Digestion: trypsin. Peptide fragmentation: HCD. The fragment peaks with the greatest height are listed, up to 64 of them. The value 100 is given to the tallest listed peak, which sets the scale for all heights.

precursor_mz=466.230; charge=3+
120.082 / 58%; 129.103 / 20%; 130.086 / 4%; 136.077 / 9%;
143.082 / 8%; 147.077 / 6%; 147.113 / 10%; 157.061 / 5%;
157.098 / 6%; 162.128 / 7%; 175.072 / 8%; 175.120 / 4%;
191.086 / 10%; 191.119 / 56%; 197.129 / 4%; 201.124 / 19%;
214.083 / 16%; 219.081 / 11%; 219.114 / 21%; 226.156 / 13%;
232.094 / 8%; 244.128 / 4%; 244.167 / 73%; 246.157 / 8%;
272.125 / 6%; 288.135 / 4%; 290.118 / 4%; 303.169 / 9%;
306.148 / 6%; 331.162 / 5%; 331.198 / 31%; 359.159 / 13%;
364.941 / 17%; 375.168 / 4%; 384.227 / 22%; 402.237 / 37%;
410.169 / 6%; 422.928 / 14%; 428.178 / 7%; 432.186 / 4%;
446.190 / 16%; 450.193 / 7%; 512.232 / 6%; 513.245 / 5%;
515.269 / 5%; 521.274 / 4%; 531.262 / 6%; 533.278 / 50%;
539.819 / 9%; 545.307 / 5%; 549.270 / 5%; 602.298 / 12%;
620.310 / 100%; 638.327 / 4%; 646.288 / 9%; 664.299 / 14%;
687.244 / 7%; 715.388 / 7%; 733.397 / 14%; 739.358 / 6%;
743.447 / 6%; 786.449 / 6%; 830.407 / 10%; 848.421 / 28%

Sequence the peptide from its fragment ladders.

Precursor m/z 466.230 at 3+ works out to 1395.668 Da neutral mass.

From a start of water plus a proton (19.018), the y ions read from the C-terminal end:
y1 147.113: +128.095 = K
y2 244.167: +97.054 = P
y3 331.198: +87.031 = S
y4 402.237: +71.039 = A
y5 533.278: +131.041 = M
y6 620.310: +87.032 = S
y7 733.397: +113.087 = L/I
y8 848.421: +115.024 = D
From the last y ion to the intact peptide (MH+): 548.25 = a gap of unknown composition

b series from the N-terminal end, starting value H+ (1.007):
b2 219.114: +218.107 = a gap that fits A + F (order open)
b3 306.148: +87.034 = S
b ion 549.270: +243.122 = a gap that fits D + K, or R + S (order open)
b ion 664.299: +115.029 = D

That gives [218.107]S[243.122]DLSMASPK; these steps do not settle the rest. Any L could be I.

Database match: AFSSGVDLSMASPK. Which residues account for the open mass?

The gap of 218.107 is AF, calculated 218.106.
The gap of 243.122 is SGV, calculated 243.122.
Whole peptide: calculated 1395.670 Da, measured 1395.668.

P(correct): 0.90
Peaks accounted for: 120.082 (Imm-F) | 129.103 (y1-H2O) | 130.086 (y1-NH3) | 147.077 (int SS-CO) | 147.113 (y1) | 157.061 (int SS-H2O) | 157.098 (y3-H2O^2) | 175.072 (int SS) | 191.086 (int SM-CO) | 191.119 (a2) | 201.124 (int LS) | 214.083 (int SSG-H2O) | 219.081 (int SM) | 219.114 (b2) | 226.156 (y2-H2O) | 232.094 (int SSG) | 244.128 (int SGV) | 244.167 (y2) | 272.125 (int GVD) | 288.135 (b3-H2O) | 290.118 (int SMA) | 306.148 (b3) | 331.162 (int SSGV) | 331.198 (y3) | 359.159 (int SGVD) | 375.168 (b4-H2O) | 384.227 (y4-H2O) | 402.237 (y4) | 432.186 (b5-H2O) | 515.269 (y5-H2O) | 521.274 (a6) | 531.262 (b6-H2O) | 533.278 (y5) | 549.270 (b6) | 602.298 (y6-H2O) | 620.310 (y6) | 646.288 (b7-H2O) | 664.299 (b7) | 715.388 (y7-H2O) | 733.397 (y7) | 830.407 (y8-H2O) | 848.421 (y8)